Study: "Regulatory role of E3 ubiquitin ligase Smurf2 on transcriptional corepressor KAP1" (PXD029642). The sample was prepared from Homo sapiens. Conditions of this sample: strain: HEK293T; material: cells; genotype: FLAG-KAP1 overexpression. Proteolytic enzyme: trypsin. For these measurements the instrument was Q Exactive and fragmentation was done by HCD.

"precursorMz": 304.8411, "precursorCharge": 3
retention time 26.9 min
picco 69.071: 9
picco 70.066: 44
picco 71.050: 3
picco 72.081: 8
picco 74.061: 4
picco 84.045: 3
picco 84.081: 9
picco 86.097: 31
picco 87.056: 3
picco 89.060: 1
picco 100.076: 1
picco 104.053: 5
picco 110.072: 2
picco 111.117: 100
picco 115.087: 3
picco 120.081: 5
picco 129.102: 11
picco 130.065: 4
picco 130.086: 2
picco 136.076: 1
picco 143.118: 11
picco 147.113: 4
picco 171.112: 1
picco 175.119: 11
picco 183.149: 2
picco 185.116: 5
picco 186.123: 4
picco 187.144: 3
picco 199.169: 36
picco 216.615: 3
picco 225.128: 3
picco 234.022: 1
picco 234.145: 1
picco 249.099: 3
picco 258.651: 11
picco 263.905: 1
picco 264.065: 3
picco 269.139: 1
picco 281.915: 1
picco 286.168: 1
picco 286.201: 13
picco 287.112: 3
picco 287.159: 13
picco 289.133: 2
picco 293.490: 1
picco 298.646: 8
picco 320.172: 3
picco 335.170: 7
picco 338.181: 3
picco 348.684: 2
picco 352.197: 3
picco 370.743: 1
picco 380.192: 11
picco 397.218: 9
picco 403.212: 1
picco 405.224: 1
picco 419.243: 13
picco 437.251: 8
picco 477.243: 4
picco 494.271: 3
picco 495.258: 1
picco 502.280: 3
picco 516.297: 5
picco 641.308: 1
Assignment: KGPNPLMR
Estimated confidence: 95%
Modified residues: none; Explained intensity: 35%; Cleavages seen: 4 of 7; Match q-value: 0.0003; From protein: 6-phosphofructo-2-kinase/fructose-2,6-bisphosphatase 3 (PFKFB3, Q16875); Location: 451-458; Measured neutral mass: 911.501 Da
Labelled peaks:
m/z 70.066: imm. P
m/z 84.081: imm. K-NH3
m/z 86.097: imm. L/I
m/z 87.056: imm. N
m/z 104.053: imm. M
m/z 175.119: y1
m/z 186.123: b2
m/z 258.651: y4²⁺
m/z 289.133: y2-NH3
m/z 380.192: b4-NH3
m/z 397.218: b4
m/z 419.243: y3
m/z 477.243: b5-NH3
m/z 494.271: b5
m/z 516.297: y4